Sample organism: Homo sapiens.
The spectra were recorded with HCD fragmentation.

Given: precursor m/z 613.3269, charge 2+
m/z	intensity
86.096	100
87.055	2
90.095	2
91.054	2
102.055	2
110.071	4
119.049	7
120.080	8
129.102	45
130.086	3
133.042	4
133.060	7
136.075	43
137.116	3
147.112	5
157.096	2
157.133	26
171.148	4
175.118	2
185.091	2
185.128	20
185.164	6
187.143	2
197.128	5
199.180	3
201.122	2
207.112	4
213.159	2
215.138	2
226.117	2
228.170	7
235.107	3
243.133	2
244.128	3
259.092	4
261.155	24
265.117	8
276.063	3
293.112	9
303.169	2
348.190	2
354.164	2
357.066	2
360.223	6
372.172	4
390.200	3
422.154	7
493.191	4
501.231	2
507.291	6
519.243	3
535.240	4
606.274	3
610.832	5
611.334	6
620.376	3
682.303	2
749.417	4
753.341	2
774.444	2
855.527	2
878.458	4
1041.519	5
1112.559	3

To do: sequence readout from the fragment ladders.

At charge 2+, a precursor m/z of 613.3269 gives a neutral mass of 1224.639 Da.

y series (read from the C-terminus; start 19.018, water plus a proton):
y1 133.060: +114.042 = N
y2 261.155: +128.095 = K
y3 360.223: +99.068 = V
y4 507.291: +147.068 = F
y5 620.376: +113.085 = L/I
y6 749.417: +129.041 = E
y7 878.458: +129.041 = E
y8 1041.519: +163.061 = Y
y9 1112.559: +71.040 = A
Step from the last y ion to MH+: 113.09 = L/I

From a start of one proton (1.007), the b ions read from the N-terminal end:
b2 185.128: +184.121 = a gap that fits A + L/I (order open)
b3 348.190: +163.062 = Y
b5 606.274: +258.084 = a gap consistent with E + E

The match is IAYEEIFVKN (calculated mass 1224.639 Da). Note that the steps do not separate L from I.

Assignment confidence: 99%
Peak labels: 86.096 -> imm. L/I, 87.055 -> imm. N, 102.055 -> imm. E, 120.080 -> imm. F, 133.060 -> y1, 136.075 -> imm. Y, 157.133 -> a2, 185.128 -> b2, 207.112 -> int. AY-CO, 215.138 -> int. EI-CO, 228.170 -> int. VK, 235.107 -> int. AY, 243.133 -> int. EI, 244.128 -> y2-NH3, 259.092 -> int. EE, 261.155 -> y2, 265.117 -> int. YE-CO, 293.112 -> int. YE, 348.190 -> b3, 360.223 -> y3, 390.200 -> int. EIF, 422.154 -> int. YEE, 493.191 -> int. AYEE, 507.291 -> y4, 519.243 -> int. EEIF, 535.240 -> int. YEEI, 606.274 -> b5, 620.376 -> y5, 749.417 -> y6, 878.458 -> y7, 1041.519 -> y8, 1112.559 -> y9